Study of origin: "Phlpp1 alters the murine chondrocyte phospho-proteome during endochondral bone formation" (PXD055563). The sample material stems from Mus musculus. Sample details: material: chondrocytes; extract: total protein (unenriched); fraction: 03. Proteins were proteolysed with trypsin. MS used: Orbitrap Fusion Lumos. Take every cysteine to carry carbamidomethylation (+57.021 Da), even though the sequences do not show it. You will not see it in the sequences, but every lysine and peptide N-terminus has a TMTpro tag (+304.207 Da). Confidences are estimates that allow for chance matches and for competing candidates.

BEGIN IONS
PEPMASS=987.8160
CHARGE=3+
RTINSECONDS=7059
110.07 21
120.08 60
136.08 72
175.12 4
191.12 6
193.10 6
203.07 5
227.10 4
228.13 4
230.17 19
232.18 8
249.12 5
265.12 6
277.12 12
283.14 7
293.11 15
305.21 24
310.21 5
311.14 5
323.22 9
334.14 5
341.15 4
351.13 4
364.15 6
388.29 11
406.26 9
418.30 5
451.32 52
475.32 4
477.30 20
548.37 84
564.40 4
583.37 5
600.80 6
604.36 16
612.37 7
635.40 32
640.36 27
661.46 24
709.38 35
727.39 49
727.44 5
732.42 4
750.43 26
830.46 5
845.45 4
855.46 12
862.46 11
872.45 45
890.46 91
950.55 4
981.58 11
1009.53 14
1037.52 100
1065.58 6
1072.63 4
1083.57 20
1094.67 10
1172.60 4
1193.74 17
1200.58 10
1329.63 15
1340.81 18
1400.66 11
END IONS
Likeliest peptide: TAYSYFYEAFEGYDSIDSPK 0.99
Modified residues: only the fixed ones | Theoretical neutral mass: 2960.4253 Da | Mass error: +0.3 ppm | From protein: 26S proteasome non-ATPase regulatory subunit 11 (Psmd11, Q8BG32) | Precursor neutral mass: 2960.426 Da
Peak labels: immonium F (120.08) | immonium Y (136.08) | DS internal (203.07) | FE-28 internal (249.12) | YE-28 internal (265.12) | FE internal (277.12) | YF-28 internal (283.14) | YE internal (293.11) | cleaved tag (305.21) | YF internal (311.14) | FEG internal (334.14) | YEA internal (364.15) | b1 (406.26) | y1 (451.32) | b2 (477.30) | y2 (548.37) | a3 (612.37) | y3 (635.40) | b3 (640.36) | b4-18 (709.38) | b4 (727.39) | y4-18 (732.42) | y4 (750.43) | a5 (862.46) | b5-18 (872.45) | b5 (890.46) | y6 (950.55) | a6 (1009.53) | b6 (1037.52) | y7 (1065.58) | a7 (1172.60) | b7 (1200.58) | b8 (1329.63) | b9 (1400.66)